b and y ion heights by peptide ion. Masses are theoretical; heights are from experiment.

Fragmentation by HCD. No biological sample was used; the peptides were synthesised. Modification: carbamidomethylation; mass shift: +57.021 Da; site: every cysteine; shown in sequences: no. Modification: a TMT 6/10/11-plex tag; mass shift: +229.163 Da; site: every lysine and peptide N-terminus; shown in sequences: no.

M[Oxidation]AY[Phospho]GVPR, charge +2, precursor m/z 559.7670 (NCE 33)
175.119 21 y1
272.172 100 y2
371.240 2 y3
377.206 8 b1
428.262 2 y4
448.243 2 b2
671.291 2 y5
691.272 1 b3
742.328 9 y6
748.294 3 b4
847.362 21 b5

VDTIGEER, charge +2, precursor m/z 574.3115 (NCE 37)
175.119 100 y1
304.162 85 y2
329.239 20 b1
444.266 56 b2
490.226 7 y4
545.313 40 b3
603.310 7 y5
658.397 29 b4
704.357 63 y6
715.419 36 b5
819.384 32 y7
844.461 65 b6
973.504 32 b7

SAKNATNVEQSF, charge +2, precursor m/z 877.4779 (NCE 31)
166.086 5 y1
253.118 4 y2
317.202 4 b1
381.177 3 y3
388.239 2 b2
510.219 1 y4
516.316 9 b6++
573.338 57 b7++
622.872 48 b8++
687.393 100 b9++
745.497 5 b3
751.422 96 b10++
794.938 44 b11++
859.540 5 b4
930.577 7 b5
1031.625 7 b6
1145.668 15 b7
1244.736 10 b8
1366.716 1 y10
1373.779 16 b9
1437.754 2 y11
1501.838 1 b10

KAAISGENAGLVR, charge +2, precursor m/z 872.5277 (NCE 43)
175.119 100 y1
274.187 13 y2
387.271 9 y3
444.293 16 y4
493.824 17 b6++
515.330 20 y5
558.345 54 b7++
587.428 63 b1
615.366 89 b8++
629.373 42 y6
650.885 35 b9++
658.465 34 b2
679.396 50 b10++
729.502 41 b3
735.938 5 b11++
758.416 3 y7
815.437 10 y8
842.586 20 b4
902.469 14 y9
929.618 11 b5
986.640 7 b6
1015.553 7 y10
1086.590 13 y11
1115.682 7 b7
1157.627 23 y12
1229.725 9 b8
1300.763 4 b9
1357.784 8 b10
1470.868 3 b11
1569.937 10 b12